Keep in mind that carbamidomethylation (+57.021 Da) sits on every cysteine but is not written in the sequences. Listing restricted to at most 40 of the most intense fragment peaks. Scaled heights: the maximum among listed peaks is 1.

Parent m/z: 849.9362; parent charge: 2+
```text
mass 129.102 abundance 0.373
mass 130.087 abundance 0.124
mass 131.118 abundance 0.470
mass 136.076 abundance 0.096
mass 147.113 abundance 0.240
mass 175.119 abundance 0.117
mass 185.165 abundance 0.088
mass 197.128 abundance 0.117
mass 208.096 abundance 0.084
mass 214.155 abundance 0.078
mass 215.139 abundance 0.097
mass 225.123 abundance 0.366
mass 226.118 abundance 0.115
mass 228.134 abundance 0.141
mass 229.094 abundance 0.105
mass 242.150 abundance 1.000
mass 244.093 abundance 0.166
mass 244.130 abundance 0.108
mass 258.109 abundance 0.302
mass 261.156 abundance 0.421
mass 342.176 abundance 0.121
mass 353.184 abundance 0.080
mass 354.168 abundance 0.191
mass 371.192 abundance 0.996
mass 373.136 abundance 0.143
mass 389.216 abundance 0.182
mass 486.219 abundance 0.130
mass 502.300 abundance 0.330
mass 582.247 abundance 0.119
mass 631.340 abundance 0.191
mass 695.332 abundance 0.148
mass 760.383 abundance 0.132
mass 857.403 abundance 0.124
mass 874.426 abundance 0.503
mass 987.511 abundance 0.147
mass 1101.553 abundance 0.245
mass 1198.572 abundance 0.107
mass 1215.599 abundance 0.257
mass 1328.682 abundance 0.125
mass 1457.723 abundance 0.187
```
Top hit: IQELNNINEELQNK (50%) / IQELNNLNEELQNK (50%)
Leucine and isoleucine cannot be told apart here.
Measured neutral mass: 1697.858 Da
Interpreted peaks for the leading candidate:
129.102,y1-H2O
130.087,y1-NH3
147.113,y1
214.155,a2
225.123,b2-NH3
228.134,int. LN
229.094,int. NN
242.150,b2
244.093,int. NE
244.130,y2-NH3
258.109,int. QE
261.156,y2
342.176,int. LNN
353.184,b3-H2O
354.168,b3-NH3
371.192,b3
373.136,int. NEE
389.216,y3
486.219,int. INEE
502.300,y4
631.340,y5
695.332,b6-NH3
760.383,y6
857.403,y7-NH3
874.426,y7
987.511,y8
1101.553,y9
1198.572,y10-NH3
1215.599,y10
1328.682,y11
1457.723,y12

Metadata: The study's record names Spodoptera frugiperda and Trichoplusia ni. Sample conditions: strain: Sf21; material: cells; extract: tryptic peptides, high pH reversed-phase prefractionated; method: MaxQuant Andromeda peak list, HCD FTMS. Peptides were generated by digestion with trypsin. Fragment peaks have been charge-reduced to 1+ wherever their charge could be determined.